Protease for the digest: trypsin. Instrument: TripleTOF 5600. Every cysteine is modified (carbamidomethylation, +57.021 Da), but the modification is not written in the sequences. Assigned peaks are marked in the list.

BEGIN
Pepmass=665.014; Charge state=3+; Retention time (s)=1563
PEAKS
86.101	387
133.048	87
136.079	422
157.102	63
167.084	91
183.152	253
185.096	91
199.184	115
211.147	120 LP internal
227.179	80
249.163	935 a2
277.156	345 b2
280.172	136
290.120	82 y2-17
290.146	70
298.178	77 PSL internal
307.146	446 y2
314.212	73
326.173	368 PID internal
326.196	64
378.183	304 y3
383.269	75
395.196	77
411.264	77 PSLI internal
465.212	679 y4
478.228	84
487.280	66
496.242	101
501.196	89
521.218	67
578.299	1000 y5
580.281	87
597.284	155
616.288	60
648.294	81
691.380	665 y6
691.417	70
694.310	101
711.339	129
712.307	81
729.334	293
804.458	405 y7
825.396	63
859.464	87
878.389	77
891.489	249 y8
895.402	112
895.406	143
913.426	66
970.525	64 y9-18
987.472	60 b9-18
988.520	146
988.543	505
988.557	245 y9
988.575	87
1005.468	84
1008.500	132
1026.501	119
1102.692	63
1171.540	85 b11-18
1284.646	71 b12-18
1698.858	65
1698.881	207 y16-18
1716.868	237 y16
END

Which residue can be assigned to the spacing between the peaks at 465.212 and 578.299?
The peaks are 113.087 apart, matching leucine or isoleucine (L/I) with residue mass 113.084.

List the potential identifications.
YLPIDSTTNPSLILSACK, 0.99

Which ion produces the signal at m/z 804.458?
The peak at m/z 804.458 belongs to y7, i.e. the last 7 residues (LILSACK), charge 1+.

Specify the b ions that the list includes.
b2.